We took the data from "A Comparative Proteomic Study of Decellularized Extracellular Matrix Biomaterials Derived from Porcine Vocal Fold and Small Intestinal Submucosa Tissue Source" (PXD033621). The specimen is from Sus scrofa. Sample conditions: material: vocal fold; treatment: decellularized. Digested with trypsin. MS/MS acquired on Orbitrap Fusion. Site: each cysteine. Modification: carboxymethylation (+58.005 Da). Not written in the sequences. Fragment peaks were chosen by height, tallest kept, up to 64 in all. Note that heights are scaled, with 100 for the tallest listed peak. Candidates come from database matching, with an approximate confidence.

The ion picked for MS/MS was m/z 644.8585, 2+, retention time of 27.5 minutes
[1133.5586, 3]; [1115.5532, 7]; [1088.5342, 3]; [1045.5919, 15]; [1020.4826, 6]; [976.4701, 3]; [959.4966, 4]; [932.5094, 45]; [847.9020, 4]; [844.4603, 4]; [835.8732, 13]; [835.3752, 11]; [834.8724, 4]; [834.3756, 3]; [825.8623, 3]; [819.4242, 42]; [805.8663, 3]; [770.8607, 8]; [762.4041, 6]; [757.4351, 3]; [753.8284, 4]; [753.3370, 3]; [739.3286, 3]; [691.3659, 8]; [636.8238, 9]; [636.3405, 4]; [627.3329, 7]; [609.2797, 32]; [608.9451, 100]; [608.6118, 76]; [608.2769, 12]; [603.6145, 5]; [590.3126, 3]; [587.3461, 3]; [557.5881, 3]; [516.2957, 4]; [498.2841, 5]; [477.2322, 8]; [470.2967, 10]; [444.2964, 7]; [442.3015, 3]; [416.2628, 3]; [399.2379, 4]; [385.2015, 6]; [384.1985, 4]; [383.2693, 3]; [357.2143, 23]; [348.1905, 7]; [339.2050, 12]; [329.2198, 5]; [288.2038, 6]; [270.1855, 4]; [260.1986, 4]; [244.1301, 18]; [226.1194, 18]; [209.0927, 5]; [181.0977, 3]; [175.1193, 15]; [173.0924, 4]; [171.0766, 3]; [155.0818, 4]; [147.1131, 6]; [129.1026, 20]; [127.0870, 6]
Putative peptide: DKILGATIENSK (99%)
Matched intensity: 37%
Bonds covered: 10 of 11
Order not fixed by the main ion series: N10-S11
Ion assignments:
147.1131 → y1
348.1905 → y3
477.2322 → y4
590.3126 → y5
691.3659 → y6
762.4041 → y7
819.4242 → y8
932.5094 → y9
1045.5919 → y10
587.3461 → y11++
244.1301 → b2
357.2143 → b3
470.2967 → b4
129.1026 → y1-H2O
226.1194 → b2-H2O
339.2050 → b3-H2O
329.2198 → a3
442.3015 → a4